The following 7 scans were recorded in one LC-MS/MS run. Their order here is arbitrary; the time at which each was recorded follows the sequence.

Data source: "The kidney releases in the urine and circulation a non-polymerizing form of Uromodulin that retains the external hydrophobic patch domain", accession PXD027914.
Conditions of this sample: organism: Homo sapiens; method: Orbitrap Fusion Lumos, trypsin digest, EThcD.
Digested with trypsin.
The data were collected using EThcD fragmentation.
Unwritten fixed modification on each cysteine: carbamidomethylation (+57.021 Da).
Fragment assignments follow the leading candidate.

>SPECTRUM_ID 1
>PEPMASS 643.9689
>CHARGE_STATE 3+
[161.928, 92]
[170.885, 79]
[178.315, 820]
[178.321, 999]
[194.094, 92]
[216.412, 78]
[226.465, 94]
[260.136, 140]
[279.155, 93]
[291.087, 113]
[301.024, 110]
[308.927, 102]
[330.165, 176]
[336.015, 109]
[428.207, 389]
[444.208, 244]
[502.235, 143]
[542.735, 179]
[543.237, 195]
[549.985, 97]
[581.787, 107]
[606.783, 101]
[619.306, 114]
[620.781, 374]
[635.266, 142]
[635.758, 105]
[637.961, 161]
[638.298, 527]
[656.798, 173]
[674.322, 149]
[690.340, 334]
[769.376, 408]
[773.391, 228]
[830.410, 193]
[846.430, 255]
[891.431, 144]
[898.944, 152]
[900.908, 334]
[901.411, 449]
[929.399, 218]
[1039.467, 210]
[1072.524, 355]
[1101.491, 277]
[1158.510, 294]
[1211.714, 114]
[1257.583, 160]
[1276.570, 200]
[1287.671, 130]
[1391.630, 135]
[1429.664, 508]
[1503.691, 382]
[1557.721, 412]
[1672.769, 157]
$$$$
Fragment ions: 1429.66 = c(13); 901.41 = c(16)^2 iso1; 1557.72 = c(14); 769.38 = c(6); 428.21 = c(3); 1503.69 = z(14); 620.78 = b(11)^2; 900.91 = c(16)^2; 690.34 = y(6); 1158.51 = c(10); 1101.49 = c(9); 846.43 = y(8); 773.39 = z(7); 929.40 = c(7); 1276.57 = z(12); 543.24 = b(9)^2 iso1; 830.41 = z(8); 542.74 = b(9)^2; 637.96 = p-H2O^3; 1257.58 = c(11); 674.32 = z(6); 502.24 = z(4); 260.14 = z(2); 619.31 = y(5)
Candidates:
1. ICHLNNCATGVATQNEK [0.99]
tR = 24.2 min

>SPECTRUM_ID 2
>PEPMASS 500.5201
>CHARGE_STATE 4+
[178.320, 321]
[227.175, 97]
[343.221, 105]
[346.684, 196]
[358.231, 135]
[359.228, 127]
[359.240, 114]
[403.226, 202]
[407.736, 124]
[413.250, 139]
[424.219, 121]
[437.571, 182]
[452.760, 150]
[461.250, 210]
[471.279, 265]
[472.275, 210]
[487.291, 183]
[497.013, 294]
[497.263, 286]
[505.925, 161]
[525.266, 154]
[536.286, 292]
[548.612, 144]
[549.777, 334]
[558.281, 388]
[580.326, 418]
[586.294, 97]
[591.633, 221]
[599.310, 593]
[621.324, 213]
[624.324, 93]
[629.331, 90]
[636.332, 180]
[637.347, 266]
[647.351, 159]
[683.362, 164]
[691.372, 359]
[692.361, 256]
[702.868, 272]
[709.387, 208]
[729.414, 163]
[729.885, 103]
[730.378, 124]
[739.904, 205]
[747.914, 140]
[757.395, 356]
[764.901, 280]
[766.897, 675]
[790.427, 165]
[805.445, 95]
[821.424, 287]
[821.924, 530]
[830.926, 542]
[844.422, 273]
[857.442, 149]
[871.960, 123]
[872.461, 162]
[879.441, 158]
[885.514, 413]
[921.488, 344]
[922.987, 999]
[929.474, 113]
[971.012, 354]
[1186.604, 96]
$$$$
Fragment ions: 821.92 = c(15)^2; 885.51 = c(7); 558.28 = z(11)^2; 757.40 = z(14)^2; 921.49 = c(17)^2; 821.42 = z(15)^2; 764.90 = c(14)^2; 591.63 = y(16)^3; 472.28 = z(4); 487.29 = c(4); 636.33 = z(12)^2; 729.41 = c(6); 857.44 = c(16)^2; 358.23 = z(3); 359.23 = c(3); 407.74 = z(8)^2; 586.29 = z(16)^3; 227.18 = b(2); 1186.60 = c(10); 629.33 = y(17)^3
Candidates:
1. ILDQEIRDADSALANAKR [0.99]
Likely co-fragmented peptide: KDYTIALVTHNMQQAIR [z=4] - 359.24 = y(3); 621.32 = b(5); 692.36 = b(6); 805.45 = b(7)
tR = 76.8 min

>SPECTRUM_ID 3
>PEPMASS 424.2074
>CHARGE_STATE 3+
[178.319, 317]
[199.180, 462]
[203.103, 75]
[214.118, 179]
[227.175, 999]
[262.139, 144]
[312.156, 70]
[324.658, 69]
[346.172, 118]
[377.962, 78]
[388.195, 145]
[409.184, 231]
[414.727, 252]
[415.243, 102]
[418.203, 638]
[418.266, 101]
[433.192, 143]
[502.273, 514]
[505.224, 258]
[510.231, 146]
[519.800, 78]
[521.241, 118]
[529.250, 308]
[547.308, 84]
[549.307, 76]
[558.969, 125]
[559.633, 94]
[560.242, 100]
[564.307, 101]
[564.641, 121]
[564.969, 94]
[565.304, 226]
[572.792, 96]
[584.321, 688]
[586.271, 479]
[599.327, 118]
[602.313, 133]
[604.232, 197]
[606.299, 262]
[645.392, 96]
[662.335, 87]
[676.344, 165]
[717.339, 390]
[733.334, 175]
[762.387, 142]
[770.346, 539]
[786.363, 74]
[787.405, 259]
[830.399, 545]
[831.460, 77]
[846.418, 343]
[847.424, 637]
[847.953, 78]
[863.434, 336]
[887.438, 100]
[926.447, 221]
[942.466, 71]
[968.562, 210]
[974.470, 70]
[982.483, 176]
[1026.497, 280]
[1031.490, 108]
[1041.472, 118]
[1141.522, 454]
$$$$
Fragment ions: 418.20 = p-H2O^3; 770.35 = z(6); 502.27 = c(4); 586.27 = y(9)^2; 1141.52 = c(9); 863.43 = c(7); 529.25 = y(8)^2; 1026.50 = c(8); 409.18 = z(3); 926.45 = z(7); 214.12 = b(2); 510.23 = z(4); 262.14 = y(2); 762.39 = c(6); 1041.47 = z(8); 521.24 = z(8)^2; 346.17 = c(3); 786.36 = y(6); 942.47 = y(7); 312.16 = y(5)^2; 324.66 = b(5)^2
Candidates:
1. VNDRYPTYDK [0.99]
tR = 14.0 min

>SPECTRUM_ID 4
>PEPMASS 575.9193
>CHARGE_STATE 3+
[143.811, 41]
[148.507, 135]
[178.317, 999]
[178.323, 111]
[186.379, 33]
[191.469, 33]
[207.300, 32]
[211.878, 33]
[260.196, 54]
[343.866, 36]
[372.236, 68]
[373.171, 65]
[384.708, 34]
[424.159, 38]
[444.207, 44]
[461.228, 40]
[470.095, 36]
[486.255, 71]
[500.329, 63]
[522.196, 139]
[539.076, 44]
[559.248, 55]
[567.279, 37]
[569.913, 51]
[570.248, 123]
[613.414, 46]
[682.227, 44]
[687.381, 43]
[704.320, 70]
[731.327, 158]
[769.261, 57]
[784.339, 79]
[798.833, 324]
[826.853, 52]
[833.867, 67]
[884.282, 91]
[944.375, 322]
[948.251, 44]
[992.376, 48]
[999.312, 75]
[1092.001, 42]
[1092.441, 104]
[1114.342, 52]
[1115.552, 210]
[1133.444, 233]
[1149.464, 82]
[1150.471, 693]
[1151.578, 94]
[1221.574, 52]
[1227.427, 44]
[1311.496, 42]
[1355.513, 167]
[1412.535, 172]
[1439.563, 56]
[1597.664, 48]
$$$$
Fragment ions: 798.83 = c(15)^2; 1412.54 = c(13); 1355.51 = c(12); 522.20 = c(5); 570.25 = p-NH3^3; 884.28 = c(8); 784.34 = y(14)^2; 999.31 = c(9); 704.32 = y(13)^2; 372.24 = z(4); 500.33 = z(5); 769.26 = c(7); 260.20 = y(2); 826.85 = z(15)^2; 1114.34 = c(10); 1221.57 = y(11); 569.91 = p-H2O^3; 613.41 = z(6); 1227.43 = c(11); 682.23 = c(6)
Candidates:
1. GTCADCSDDDLKGAIK [0.99]
tR = 31.3 min

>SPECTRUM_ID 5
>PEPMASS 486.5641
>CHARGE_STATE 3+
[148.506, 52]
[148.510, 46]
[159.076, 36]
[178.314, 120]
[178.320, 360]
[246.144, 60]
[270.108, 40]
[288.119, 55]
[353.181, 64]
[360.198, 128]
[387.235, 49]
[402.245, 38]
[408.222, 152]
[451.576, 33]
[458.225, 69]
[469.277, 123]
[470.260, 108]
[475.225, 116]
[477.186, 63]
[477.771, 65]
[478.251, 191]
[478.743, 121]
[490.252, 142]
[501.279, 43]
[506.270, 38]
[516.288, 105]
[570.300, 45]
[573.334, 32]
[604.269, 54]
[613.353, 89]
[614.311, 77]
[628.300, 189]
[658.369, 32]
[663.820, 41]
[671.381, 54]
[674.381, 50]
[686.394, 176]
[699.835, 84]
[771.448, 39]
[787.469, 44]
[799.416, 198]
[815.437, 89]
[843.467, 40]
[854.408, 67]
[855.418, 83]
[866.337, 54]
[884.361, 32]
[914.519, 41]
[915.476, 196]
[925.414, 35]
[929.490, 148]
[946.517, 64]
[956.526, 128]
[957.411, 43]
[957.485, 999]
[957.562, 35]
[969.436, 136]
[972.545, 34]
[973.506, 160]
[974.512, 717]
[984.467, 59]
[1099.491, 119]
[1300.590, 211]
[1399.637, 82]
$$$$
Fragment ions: 1300.59 = c(11); 628.30 = z(10)^2; 490.25 = z(4); 969.44 = c(8); 360.20 = c(3); 1099.49 = z(9); 475.23 = c(4); 855.42 = z(7); 854.41 = c(7); 984.47 = z(8); 604.27 = c(5); 506.27 = y(4); 159.08 = a(2)
Candidates:
1. ADRDELHDYAPR [0.99]
Likely co-fragmented peptide: ASEGLNNLR [z=2] - 288.12 = b(3); 402.25 = y(3); 458.23 = b(5); 516.29 = y(4); 686.39 = y(6); 815.44 = y(7)
tR = 20.8 min

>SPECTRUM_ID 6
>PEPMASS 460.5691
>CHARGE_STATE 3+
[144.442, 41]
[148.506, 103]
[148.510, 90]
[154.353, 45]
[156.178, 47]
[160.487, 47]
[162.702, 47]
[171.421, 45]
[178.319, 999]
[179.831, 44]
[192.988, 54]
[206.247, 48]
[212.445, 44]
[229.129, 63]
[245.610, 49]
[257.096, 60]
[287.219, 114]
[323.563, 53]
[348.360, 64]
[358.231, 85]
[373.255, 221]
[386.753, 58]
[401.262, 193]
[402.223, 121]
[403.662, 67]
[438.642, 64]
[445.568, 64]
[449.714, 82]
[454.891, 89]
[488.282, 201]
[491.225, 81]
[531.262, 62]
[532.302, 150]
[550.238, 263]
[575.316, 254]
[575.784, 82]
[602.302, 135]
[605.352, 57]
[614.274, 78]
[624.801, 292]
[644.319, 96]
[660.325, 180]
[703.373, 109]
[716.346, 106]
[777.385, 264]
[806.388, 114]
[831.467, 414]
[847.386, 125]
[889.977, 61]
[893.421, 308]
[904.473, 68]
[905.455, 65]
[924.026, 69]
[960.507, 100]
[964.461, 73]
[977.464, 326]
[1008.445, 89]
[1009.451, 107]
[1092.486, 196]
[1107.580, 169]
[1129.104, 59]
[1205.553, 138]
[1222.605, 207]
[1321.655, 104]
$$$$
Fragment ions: 831.47 = c(7); 893.42 = z(7); 550.24 = z(4); 575.32 = c(5); 373.26 = c(3); 1222.61 = c(10); 488.28 = c(4); 1107.58 = c(9); 806.39 = z(6); 703.37 = c(6); 1009.45 = z(8)+H; 960.51 = c(8); 1008.45 = z(8); 454.89 = p-NH3^3
Candidates:
1. NLKDSQKEFDR [0.99]
tR = 12.0 min

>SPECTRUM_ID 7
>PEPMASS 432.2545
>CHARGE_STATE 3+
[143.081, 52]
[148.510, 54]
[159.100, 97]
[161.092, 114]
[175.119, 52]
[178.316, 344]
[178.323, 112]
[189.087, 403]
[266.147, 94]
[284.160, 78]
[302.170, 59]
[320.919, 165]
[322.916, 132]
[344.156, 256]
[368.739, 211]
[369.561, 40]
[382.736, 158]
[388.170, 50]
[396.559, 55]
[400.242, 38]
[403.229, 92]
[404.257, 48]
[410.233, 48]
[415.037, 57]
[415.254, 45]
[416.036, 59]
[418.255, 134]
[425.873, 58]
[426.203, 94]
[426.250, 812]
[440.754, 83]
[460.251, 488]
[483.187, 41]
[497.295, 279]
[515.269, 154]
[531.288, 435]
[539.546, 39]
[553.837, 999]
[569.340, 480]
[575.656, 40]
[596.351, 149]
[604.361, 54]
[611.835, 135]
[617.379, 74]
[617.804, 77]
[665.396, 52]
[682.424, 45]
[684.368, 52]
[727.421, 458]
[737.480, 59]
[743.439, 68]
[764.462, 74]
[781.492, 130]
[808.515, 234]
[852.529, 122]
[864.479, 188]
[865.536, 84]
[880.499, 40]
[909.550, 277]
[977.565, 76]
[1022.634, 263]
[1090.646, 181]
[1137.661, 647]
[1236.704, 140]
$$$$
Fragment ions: 553.84 = y(10)^2; 426.25 = p-H2O^3; 1137.66 = c(11); 460.25 = y(4); 569.34 = c(5); 727.42 = z(7); 531.29 = y(5); 189.09 = b(2); 497.30 = y(9)^2; 909.55 = c(9); 1022.63 = c(10); 864.48 = z(8); 1090.65 = z(10); 382.74 = b(7)^2; 515.27 = z(5); 596.35 = z(11)^2; 418.26 = b(8)^2; 781.49 = c(7); 852.53 = c(8); 161.09 = a(2); 159.10 = z(1); 266.15 = y(5)^2; 403.23 = y(3); 440.75 = y(8)^2; 284.16 = b(3)-H2O; 977.57 = z(9); 764.46 = b(7); 743.44 = y(7); 302.17 = b(3); 604.36 = y(11)^2; 175.12 = y(1); 665.40 = b(6); 415.25 = b(4); 682.42 = c(6); 880.50 = y(8); 369.56 = y(10)^3
Candidates:
1. STLLHLVAGLDR [0.99]
tR = 84.8 min